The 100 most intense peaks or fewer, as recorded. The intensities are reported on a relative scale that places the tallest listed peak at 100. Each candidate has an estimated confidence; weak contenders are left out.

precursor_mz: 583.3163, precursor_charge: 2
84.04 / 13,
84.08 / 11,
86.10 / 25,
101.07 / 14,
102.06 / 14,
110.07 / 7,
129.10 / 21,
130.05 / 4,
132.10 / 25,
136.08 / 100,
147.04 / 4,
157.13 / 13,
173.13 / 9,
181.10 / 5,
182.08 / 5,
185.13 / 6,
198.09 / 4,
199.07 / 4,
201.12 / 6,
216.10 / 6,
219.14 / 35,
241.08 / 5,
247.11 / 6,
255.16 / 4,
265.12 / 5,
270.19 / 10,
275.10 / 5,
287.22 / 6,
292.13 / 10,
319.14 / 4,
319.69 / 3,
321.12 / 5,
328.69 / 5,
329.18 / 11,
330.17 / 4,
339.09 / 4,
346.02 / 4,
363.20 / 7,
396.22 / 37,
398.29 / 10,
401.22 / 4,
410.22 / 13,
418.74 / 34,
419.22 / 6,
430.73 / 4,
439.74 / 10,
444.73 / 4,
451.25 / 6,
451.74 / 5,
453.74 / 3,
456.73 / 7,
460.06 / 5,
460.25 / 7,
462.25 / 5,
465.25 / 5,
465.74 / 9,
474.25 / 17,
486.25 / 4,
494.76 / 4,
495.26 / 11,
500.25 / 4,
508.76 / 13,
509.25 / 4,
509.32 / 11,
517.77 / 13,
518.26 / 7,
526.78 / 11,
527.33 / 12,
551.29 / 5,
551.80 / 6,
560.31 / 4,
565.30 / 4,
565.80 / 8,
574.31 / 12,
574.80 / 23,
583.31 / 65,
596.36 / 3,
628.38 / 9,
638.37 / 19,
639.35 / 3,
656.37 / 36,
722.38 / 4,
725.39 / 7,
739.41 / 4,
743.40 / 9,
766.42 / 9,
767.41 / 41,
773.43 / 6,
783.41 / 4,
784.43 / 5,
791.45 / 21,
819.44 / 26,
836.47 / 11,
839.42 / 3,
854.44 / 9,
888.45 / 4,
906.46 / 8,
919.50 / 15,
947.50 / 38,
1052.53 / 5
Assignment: RLKEEYQSL (secure, 99%)
Mods: none | Formula: C51H84N14O17 | Precursor error: +3.6 ppm | Intensity explained: 60% | Organism: Homo sapiens | Observed mass: 1164.618 Da | Residues whose order the peaks leave open: R1-L2
Assignments:
84.04  imm. E-H2O
84.08  imm. K-NH3
86.10  imm. L/I
101.07  imm. Q
102.06  imm. E
132.10  y1
136.08  imm. Y
198.09  internal QS-H2O
201.12  y2-H2O
216.10  internal QS
219.14  y2
255.16  b4-H2O++
270.19  b2
292.13  internal YQ
319.69  b5-H2O++
328.69  b5++
329.18  y3-H2O
330.17  y3-NH3
398.29  b3
401.22  b6-H2O++
410.22  b6++
465.25  b7-H2O++
465.74  b7-NH3++
474.25  b7++
508.76  b8-H2O++
509.25  b8-NH3++
509.32  b4-H2O
517.77  b8++
527.33  b4
574.31  prec-H2O++
574.80  prec-NH3++
583.31  prec++
628.38  a5
638.37  b5-H2O
639.35  b5-NH3
656.37  b5
791.45  a6
819.44  b6
919.50  a7
947.50  b7

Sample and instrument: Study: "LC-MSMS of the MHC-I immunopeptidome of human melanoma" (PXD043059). Species: Homo sapiens. Sample details: extract: MHC class I immunoprecipitated peptides. No protease was added before measurement. What were the spectra measured on? orbitrap.